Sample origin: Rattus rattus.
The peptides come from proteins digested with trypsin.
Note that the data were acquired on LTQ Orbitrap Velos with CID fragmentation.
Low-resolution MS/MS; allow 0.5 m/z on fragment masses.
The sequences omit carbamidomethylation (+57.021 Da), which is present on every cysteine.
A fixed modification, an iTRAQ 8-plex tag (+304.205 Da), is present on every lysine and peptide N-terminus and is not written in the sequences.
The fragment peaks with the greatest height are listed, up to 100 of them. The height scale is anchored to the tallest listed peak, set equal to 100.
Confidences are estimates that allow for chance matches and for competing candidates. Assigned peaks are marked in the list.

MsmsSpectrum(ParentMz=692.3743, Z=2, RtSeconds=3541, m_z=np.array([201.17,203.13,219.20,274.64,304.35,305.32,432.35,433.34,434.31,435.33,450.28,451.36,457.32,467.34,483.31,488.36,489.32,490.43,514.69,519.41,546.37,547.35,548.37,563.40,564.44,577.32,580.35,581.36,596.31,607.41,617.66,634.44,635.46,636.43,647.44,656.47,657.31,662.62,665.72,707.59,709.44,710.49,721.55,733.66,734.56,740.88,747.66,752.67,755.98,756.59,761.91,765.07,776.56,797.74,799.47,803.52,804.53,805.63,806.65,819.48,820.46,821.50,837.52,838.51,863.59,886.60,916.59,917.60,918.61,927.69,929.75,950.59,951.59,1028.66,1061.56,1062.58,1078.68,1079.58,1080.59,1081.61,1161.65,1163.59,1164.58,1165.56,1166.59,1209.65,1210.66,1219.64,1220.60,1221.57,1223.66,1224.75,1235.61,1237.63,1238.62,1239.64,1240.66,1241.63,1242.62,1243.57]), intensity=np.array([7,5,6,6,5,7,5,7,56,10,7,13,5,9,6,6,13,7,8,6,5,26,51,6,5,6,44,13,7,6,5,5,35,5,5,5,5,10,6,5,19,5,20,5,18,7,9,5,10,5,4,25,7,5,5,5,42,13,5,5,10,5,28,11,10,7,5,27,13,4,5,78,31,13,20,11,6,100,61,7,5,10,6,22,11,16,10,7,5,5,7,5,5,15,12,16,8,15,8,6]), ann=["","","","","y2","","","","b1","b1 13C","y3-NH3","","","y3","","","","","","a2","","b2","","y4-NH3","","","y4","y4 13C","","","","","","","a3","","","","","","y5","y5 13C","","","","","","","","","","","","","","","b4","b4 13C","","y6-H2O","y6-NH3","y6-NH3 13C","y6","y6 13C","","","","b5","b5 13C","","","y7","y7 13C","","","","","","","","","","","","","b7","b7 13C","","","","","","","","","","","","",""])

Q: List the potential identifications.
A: ELQELYER (prob. 99%)